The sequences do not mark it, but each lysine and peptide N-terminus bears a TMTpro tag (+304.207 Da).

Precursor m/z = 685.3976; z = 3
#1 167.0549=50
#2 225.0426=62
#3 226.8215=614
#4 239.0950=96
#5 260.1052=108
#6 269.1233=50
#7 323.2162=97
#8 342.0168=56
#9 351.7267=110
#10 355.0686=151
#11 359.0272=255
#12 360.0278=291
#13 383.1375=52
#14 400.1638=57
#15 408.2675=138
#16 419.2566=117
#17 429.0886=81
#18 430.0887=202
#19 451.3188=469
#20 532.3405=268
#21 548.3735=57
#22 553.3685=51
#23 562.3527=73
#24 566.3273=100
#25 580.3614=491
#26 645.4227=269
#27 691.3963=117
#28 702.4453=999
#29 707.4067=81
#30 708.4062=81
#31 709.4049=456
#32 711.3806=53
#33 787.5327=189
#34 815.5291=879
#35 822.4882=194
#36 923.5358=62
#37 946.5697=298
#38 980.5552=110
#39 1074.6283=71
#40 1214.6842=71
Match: NLLGLMQGTLQ[+0.9840]EK (prob. 99%)
Modifications: deamidation on Q11
Formula: C78[13C]14H158N18[15N]4O27S
Bond coverage: 12 of 12
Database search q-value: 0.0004
Neutral mass: 2053.171 Da
Order not shown by the fragments: none
Fragment ions: MQ internal = 260.1052 | b1 = 419.2566 | y1 = 451.3188 | b2 = 532.3405 | y2-H2O = 562.3527 | y2 = 580.3614 | b3 = 645.4227 | y3-H2O = 691.3963 | b4 = 702.4453 | y3 = 709.4049 | a5 = 787.5327 | b5 = 815.5291 | y4 = 822.4882 | y5 = 923.5358 | b6 = 946.5697 | y6 = 980.5552 | b7 = 1074.6283 | b9-H2O = 1214.6842

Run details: The proteins had been digested by trypsin. Instrument | Orbitrap Fusion Lumos.